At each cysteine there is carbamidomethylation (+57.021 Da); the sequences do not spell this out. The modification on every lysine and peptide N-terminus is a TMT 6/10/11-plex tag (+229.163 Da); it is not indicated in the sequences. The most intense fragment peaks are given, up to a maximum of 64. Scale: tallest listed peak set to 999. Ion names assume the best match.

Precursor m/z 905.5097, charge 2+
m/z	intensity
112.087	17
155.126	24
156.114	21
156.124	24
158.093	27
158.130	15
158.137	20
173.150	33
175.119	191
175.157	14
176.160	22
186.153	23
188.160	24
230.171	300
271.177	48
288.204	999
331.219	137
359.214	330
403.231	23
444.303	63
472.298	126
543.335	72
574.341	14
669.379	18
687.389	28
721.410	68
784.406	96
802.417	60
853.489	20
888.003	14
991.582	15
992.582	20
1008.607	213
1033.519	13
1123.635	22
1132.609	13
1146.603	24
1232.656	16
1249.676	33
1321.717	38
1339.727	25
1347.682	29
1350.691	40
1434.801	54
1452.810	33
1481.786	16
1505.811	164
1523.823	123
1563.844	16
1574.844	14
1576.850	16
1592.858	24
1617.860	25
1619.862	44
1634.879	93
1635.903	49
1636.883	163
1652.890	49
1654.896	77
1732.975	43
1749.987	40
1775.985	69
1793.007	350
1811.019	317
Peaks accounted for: y2 = 288.204 | b1 = 359.214 | tag ion = 230.171 | y1 = 175.119 | a1 = 331.219 | b10 = 1635.903 | y2-NH3 = 271.177 | y1-NH3 = 158.093 | b4 = 992.582 | R-NH3 immonium = 112.087
Top hit: EKFENSIESLR (confidence 90%)
Modifications: only the fixed ones; Monoisotopic mass: 1809.0038 Da; Error: +0.6 ppm; Protein match: Serine beta-lactamase-like protein LACTB, mitochondrial (LACTB, P83111); Position in protein: 296-306; Protein's organism: Homo sapiens; Measured neutral mass: 1809.005 Da; Order not shown by the fragments: K2-E4, N5-S9

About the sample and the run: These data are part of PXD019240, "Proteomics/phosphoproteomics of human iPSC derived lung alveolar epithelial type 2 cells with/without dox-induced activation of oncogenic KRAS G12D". Sampled organism(s): Homo sapiens. Sample conditions: strain: iPSC line with NKX2-1 GFP and SFTPC tdTomato reporters; material: iPSC-derived alveolar epithelial type 2 cells; genotype: doxycycline-inducible KRAS G12D in AAVS1; extract: whole proteome; tmt mix: doxycycline vs vehicle. The proteins underwent trypsin digestion. Which instrument? Q Exactive HF-X. Note that fragments of known charge are reported as if singly charged.